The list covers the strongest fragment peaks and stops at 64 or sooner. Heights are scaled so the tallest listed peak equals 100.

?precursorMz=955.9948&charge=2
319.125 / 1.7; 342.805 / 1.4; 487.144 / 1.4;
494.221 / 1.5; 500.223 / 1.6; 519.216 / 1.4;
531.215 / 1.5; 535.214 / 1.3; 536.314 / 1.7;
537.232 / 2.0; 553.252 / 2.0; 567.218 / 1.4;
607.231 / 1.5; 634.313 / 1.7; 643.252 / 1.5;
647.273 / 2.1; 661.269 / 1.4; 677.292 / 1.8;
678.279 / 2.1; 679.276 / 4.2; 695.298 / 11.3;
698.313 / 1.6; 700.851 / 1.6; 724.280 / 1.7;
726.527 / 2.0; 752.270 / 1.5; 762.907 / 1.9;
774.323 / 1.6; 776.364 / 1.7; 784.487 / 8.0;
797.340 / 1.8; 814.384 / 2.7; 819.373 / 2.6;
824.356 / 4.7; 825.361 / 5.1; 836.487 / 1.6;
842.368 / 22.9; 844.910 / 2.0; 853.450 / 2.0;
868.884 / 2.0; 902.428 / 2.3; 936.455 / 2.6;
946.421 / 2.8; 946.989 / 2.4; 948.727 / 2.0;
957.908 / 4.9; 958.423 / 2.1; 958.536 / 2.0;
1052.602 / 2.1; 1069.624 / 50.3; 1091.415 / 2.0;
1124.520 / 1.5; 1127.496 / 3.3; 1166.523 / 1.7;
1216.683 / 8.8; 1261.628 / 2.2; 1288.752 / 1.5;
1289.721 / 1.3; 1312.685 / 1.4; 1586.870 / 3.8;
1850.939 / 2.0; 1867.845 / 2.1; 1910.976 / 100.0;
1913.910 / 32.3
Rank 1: ASTYSNAFPSTPVNK(+86.04)LK (confidence 20%) / ASTYSNAFPSTPVNKLK(+86.04) (confidence 20%)
The fragments leave the site open.
Measured neutral mass: 1909.975 Da
Annotated peaks, taking the likeliest candidate:
ion	m/z
b6-NH3	607.231
b7-H2O	677.292
b7-NH3	678.279
b7	695.298
y6	784.487
b8-H2O	824.356
b8	842.368
precursor-H2O(2+)	946.989
y9-NH3	1052.602
y9	1069.624
b11	1127.496
y10	1216.683
precursor	1910.976

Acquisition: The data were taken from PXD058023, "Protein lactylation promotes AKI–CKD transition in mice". The analysed material came from Mus musculus. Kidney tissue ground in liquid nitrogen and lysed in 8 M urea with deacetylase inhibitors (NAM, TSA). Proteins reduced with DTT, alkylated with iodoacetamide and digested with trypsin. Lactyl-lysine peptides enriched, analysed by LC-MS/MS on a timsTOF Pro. Conditions of this sample: material: kidney. Digest: trypsin. Source instrument: timsTOF Pro. Charge deconvolution was applied to those fragments whose charge was readable.